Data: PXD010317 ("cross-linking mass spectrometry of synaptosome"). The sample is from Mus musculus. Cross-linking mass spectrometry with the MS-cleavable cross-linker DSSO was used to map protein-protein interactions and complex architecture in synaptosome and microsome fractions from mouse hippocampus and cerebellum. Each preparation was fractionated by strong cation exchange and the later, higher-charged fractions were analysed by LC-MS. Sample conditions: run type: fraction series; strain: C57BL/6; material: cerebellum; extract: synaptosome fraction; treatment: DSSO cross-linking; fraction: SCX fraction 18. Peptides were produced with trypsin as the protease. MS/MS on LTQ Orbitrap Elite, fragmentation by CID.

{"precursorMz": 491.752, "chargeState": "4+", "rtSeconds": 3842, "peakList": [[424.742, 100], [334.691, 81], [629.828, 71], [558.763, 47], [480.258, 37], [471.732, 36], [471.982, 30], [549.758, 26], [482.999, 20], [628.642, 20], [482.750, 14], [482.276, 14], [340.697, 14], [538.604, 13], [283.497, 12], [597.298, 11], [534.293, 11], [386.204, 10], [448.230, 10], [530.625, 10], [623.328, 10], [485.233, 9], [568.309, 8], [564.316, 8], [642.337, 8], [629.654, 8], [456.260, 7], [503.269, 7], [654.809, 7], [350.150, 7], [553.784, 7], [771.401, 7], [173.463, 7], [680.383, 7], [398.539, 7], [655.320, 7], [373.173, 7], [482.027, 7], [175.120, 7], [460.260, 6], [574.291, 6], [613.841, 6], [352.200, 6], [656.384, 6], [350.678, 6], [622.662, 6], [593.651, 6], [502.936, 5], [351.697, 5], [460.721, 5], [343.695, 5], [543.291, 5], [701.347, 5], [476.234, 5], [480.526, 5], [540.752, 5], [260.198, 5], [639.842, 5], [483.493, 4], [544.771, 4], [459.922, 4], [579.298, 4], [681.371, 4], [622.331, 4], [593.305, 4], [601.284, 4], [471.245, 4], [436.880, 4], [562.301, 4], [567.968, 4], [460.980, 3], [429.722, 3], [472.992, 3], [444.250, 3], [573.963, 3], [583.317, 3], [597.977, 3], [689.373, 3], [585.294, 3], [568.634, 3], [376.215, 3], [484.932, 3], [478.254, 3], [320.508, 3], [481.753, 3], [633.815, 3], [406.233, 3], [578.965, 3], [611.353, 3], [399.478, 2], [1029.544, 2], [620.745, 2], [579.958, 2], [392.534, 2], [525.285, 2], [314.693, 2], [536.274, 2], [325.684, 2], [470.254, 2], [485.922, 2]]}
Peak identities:
mz,ion
175.120,y1 +R
680.383,y6
340.697,y6++
376.215,y7++ +A
424.742,y8++ +P
283.497,y8+++
553.784,y10++ +EE
597.298,y11++ +S
398.539,y11+++
654.809,y12++ +D
436.880,y12+++
579.298,y16+++
543.291,b5
771.401,b7 +LD
386.204,b7++
429.722,b8++ +S
558.763,b10++ +EE
480.258,y9-H2O++
525.285,b5-H2O
485.233,b9-H2O++
549.758,b10-H2O++
352.200,int LTH
Peptide matches:
#1 LDRGTLDSEEPAPLTHGR - 99%
Modified residues: none
Elemental formula: C82H134N26O30
Calculated monoisotopic mass: 1962.9759 Da
Cleavages seen: 9 of 17
Source protein: Inhibitory synaptic factor 2A (Insyn2a, Q3USH1)
Location: 229-246
Protein's organism: Mus musculus
Neutral mass: 1962.979 Da